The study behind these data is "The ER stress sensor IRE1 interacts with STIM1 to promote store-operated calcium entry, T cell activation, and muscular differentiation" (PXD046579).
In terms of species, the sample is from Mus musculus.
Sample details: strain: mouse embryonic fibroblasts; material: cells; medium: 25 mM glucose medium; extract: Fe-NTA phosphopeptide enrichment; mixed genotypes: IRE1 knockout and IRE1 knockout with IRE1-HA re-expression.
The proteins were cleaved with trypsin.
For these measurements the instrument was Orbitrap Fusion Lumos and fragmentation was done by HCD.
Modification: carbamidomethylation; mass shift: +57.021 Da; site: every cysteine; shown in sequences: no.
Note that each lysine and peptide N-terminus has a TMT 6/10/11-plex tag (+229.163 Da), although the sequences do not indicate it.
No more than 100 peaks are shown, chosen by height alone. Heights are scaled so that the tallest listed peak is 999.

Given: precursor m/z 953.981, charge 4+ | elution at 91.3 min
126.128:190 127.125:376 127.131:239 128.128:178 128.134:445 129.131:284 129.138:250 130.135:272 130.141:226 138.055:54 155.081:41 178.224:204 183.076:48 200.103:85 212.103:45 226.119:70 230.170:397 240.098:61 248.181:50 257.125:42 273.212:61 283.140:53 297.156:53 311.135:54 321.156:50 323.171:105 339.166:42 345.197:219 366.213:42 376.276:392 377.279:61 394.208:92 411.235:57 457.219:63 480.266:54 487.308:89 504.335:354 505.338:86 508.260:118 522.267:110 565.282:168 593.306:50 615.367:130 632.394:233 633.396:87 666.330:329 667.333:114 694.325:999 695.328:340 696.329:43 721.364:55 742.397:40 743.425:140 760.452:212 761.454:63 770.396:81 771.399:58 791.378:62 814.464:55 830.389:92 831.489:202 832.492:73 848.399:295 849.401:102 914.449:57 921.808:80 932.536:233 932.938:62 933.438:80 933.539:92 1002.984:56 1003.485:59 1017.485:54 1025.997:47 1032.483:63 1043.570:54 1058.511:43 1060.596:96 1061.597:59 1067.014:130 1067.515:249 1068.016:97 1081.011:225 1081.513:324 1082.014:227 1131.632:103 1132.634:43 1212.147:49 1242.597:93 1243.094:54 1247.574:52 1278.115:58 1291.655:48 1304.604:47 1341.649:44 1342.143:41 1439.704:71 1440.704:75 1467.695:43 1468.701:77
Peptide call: DYGEPGPSSGAGSPYGRPAQPPQAQAQTAQQQK
Certainty: confident
Mods: only the fixed ones
Elemental formula: C158[13C]8H256N46[15N]2O55
Calculated mass: 3811.8920 Da
Bond coverage: 19 of 32
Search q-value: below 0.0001
Source protein: Fos-related antigen 1 (Fosl1, P48755)
Residues: 4-36
Order taken from the database: P7-S8, S9-A11, S13-R17, P18-Q20, P21-Q25
Interpreted peaks: 694.33 = b4 | 128.13 = reporter ion | 230.17 = cleaved tag | 376.28 = y1 | 127.13 = reporter ion | 504.34 = y2 | 695.33 = b4 13C | 666.33 = a4 | 1081.51 = b20++ 13C | 848.40 = b6 | 129.13 = reporter ion | 130.14 = reporter ion | 129.14 = reporter ion | 127.13 = reporter ion | 932.54 = y6 | 632.39 = y3 | 1082.01 = b20++ 13C2 | 130.14 = reporter ion | 1081.01 = b20++ | 345.20 = b1 | 760.45 = y4 | 831.49 = y5 | 126.13 = reporter ion | 128.13 = reporter ion | 565.28 = b3 | 743.43 = y4-NH3 | 615.37 = y3-NH3 | 508.26 = b2 | 667.33 = a4 13C | 522.27 = internal-PPQAQ | 323.17 = internal-QPP | 1131.63 = y8 | 849.40 = b6 13C | 1060.60 = y7 | 830.39 = b6-H2O | 394.21 = internal-PAQP | 933.54 = y6 13C | 487.31 = y2-NH3 | 633.40 = y3 13C | 505.34 = y2 13C | 200.10 = internal-AQ | 933.44 = b17++ 13C | 832.49 = y5 13C | 226.12 = internal-QP | 1032.48 = b8 | 761.45 = y4 13C | 932.94 = b17++ | 791.38 = b5 | 377.28 = y1 13C | 1061.60 = y7 13C | 814.46 = y5-NH3 | 1043.57 = y7-NH3 | 480.27 = a2 | 297.16 = internal-PAQ | 1247.57 = b11 | 593.31 = internal-PPQAQA | 1304.60 = b12 | 1341.65 = b25++ | 1132.63 = y8 13C | 696.33 = b4 13C2 | 257.13 = internal-QQ | 339.17 = internal-PGPS | 155.08 = internal-PG | 1342.14 = b25++ 13C